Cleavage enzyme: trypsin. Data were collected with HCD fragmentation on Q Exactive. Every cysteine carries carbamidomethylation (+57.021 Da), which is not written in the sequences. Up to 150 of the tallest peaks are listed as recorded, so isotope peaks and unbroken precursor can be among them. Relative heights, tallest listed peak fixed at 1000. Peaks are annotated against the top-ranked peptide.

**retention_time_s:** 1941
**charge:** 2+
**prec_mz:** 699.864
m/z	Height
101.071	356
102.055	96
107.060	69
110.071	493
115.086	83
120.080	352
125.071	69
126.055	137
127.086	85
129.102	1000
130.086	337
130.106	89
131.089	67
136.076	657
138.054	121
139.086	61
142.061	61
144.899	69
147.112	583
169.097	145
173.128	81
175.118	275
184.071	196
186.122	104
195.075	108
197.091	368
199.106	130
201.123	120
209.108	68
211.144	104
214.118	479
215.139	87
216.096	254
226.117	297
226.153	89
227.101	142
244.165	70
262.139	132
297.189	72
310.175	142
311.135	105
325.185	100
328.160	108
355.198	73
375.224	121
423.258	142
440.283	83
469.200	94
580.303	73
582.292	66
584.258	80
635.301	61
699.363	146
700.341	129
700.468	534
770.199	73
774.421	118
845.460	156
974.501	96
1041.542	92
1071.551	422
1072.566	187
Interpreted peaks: immonium E at 102.055; y1-18 at 129.102; y1-17 at 130.086; y1-18 isotope at 130.106; y1-17 isotope at 131.089; y1 at 147.112; a2 at 186.122; b2-17 at 197.091; b2 at 214.118; y2 at 262.139; b3-17 at 311.135; b3 at 328.160; y3 at 375.224; y7 at 774.421; y8 at 845.460; y9 at 974.501; y10 at 1071.551
Hits:
1) VNNPEATNALIDK (very strong, 99%)
PTMs: none | Molecular formula: C59H99N17O22 | Theoretical neutral mass: 1397.7151 Da | Backbone bonds with an ion: 8 of 12 | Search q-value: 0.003 | Precursor neutral mass: 1397.713 Da